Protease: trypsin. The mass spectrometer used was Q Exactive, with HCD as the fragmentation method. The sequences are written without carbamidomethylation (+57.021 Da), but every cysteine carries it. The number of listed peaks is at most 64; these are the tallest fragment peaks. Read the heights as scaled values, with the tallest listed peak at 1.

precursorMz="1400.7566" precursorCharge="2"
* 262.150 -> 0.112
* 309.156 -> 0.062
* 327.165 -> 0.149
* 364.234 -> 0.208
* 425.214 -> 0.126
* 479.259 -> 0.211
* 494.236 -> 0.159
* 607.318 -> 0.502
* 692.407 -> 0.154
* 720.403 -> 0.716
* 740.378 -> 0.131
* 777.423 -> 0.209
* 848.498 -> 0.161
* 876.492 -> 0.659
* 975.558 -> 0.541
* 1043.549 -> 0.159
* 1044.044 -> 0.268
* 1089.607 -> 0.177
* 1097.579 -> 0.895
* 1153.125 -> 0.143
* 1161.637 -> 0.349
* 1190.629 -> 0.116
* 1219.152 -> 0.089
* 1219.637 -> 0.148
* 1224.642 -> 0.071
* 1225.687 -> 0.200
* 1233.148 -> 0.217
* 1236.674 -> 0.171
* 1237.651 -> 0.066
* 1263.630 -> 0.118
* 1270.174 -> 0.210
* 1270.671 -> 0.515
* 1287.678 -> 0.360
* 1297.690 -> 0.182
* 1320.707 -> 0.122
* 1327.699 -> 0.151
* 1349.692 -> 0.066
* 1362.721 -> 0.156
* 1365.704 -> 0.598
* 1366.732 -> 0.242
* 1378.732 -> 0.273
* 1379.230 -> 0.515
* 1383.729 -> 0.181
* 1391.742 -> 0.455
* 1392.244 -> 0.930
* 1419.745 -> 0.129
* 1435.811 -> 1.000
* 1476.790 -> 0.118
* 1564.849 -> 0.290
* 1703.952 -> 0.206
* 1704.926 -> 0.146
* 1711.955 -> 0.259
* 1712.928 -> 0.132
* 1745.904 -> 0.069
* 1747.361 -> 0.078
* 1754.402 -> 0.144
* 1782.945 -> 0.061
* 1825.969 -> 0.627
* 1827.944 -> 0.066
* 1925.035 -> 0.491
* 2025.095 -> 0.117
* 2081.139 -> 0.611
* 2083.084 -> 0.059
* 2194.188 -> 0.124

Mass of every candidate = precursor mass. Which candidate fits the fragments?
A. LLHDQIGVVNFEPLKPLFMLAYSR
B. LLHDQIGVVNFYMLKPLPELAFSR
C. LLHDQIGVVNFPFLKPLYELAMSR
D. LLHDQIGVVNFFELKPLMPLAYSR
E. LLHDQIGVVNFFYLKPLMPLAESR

Select A (LLHDQIGVVNFEPLKPLFMLAYSR). Matched b and y ion counts: 27 for A, 20 for B, 20 for C, 23 for D and 21 for E.

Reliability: 90%
Peak identities: 262.150 -> y2, 364.234 -> b3, 425.214 -> y3, 479.259 -> b4, 494.236 -> internal-LHDQ, 607.318 -> b5, 692.407 -> a6, 720.403 -> b6, 740.378 -> y6, 777.423 -> b7, 848.498 -> a8, 876.492 -> b8, 975.558 -> b9, 1089.607 -> b10, 1097.579 -> y9, 1153.125 -> b20^2+, 1161.637 -> y20^2+, 1219.152 -> y21^2+, 1219.637 -> b11-NH3, 1225.687 -> y10, 1236.674 -> b11, 1270.174 -> b22^2+, 1270.671 -> b22^2+ isotope, 1287.678 -> y22^2+, 1365.704 -> b12, 1391.742 -> parent-H2O^2+, 1392.244 -> parent-NH3^2+, 1435.811 -> y12, 1564.849 -> y13, 1703.952 -> b15, 1825.969 -> y15, 1925.035 -> y16, 2081.139 -> y18, 2194.188 -> y19